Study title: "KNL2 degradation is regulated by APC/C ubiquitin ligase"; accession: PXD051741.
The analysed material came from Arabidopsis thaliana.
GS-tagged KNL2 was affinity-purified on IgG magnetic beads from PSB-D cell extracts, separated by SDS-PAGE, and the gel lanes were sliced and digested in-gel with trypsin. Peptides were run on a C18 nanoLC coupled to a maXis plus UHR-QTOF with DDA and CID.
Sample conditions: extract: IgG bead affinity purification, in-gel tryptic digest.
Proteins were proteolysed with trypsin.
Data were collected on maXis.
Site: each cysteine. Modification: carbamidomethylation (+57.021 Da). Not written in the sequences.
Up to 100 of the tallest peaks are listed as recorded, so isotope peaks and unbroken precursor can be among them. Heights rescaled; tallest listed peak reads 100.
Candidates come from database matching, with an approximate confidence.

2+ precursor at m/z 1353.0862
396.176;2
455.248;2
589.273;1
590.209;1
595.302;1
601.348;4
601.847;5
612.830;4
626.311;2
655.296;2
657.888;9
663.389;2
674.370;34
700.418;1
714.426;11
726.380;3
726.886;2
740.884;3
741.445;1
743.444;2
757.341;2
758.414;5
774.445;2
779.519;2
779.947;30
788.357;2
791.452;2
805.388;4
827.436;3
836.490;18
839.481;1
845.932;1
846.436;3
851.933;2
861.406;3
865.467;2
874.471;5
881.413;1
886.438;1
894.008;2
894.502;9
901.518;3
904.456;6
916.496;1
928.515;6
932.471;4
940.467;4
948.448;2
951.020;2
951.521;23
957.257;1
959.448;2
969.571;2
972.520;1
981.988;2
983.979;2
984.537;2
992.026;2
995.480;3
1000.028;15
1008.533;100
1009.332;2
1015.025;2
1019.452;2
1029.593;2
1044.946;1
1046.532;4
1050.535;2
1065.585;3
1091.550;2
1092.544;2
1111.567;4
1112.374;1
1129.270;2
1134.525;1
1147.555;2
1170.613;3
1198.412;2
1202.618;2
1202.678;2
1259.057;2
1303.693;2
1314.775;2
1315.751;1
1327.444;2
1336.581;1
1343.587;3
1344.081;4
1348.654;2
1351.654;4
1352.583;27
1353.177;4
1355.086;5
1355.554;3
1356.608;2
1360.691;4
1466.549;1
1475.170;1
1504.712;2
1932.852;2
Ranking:
1. [+42.0106]-VCNSCFEGDSFGTDVNTVPSTIEK (40%)
2. something else (60%)
Peak annotations: 674.37: y6 | 874.47: y8 | 948.45: y18++ | 1198.41: b10 | 1202.62: y11 | 1303.69: y12 | 1327.44: b11-H2O | 1360.69: y13